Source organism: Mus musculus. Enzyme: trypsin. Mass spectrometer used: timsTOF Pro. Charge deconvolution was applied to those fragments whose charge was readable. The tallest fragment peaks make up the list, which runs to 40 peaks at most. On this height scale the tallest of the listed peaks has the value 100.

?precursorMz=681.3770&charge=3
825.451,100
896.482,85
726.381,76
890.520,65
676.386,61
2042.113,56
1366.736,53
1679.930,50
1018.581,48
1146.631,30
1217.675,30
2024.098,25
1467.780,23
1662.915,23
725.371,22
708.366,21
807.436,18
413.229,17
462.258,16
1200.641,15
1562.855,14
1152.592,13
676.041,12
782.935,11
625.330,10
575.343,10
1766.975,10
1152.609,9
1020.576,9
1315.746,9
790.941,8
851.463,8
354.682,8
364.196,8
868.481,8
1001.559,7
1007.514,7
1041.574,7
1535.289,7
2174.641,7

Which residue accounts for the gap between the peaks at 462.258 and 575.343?
Here the gap is 113.085, a match for leucine or isoleucine (L/I) with its residue mass of 113.084.

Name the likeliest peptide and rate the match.
1) RLPEETVAQQK[hydroxyisobutyryl]TLVSEK	0.90

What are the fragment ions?
825.451 [b7]; 896.482 [b8]; 726.381 [b6]; 890.520 [y7]; 676.386 [y6]; 2042.113 [precursor]; 1366.736 [b11]; 1679.930 [b14]; 1018.581 [y8]; 1146.631 [y9]; 1217.675 [y10]; 1467.780 [b12]; 1662.915 [b14-NH3]; 708.366 [b6-H2O]; 807.436 [b7-H2O]; 413.229 [b7^2+]; 462.258 [y4]; 1200.641 [y10-NH3]; 1562.855 [b13-H2O]; 625.330 [b5]; 575.343 [y5]; 1766.975 [b15]; 1152.609 [b10]; 790.941 [b13^2+]; 354.682 [b6-H2O^2+]; 1001.559 [y8-NH3]; 1007.514 [b9-NH3]

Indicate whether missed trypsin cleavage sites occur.
missed=1; after R1.

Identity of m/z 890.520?
The m/z 890.520 peak is y7, meaning the last 7 residues (KTLVSEK), charge 1+.

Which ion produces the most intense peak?
The peak at m/z 825.451 is b7: the first 7 residues (RLPEETV), charge 1+.

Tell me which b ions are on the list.
b5, b6, b7, b8, b10, b11, b12, b13, b14 and b15.